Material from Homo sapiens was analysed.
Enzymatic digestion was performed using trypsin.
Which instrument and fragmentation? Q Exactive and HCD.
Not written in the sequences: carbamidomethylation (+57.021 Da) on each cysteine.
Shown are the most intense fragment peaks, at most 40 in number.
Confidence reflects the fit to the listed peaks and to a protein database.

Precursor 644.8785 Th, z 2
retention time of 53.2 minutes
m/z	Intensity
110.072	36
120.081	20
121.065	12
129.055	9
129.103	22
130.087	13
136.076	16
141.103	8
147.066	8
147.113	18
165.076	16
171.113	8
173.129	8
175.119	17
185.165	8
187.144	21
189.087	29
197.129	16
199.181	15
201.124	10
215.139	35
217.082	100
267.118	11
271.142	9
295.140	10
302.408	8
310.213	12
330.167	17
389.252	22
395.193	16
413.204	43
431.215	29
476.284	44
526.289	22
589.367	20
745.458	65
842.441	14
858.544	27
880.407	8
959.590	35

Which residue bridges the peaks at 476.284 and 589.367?
A gap of 113.083 fits leucine or isoleucine (L/I), residue mass 113.084.

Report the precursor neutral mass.
Subtract 1.00728 from the m/z and multiply the result by 2: 1287.742 Da.

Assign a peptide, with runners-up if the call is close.
* SEITLVGISK(gg)K, probability 99%

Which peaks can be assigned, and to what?
129.103 (y1-H2O+), 130.087 (y1-NH3+), 147.113 (y1+), 171.113 (internal-GI), 173.129 (internal-IS-CO), 187.144 (internal-IT-CO), 189.087 (a2+), 197.129 (internal-IT-H2O), 201.124 (internal-IS), 215.139 (internal-IT), 217.082 (b2+), 330.167 (b3+), 389.252 (y2+), 413.204 (b4-H2O+), 431.215 (b4+), 476.284 (y3+), 526.289 (b5-H2O+), 589.367 (y4+), 745.458 (y6+), 858.544 (y7+), 959.590 (y8+)

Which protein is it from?
Putative RNA polymerase II subunit B1 CTD phosphatase RPAP2 (RPAP2, Q8IXW5), residues 322 to 332.

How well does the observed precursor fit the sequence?
The computed m/z is 644.8772; the error is therefore +2.0 ppm.

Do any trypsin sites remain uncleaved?
No.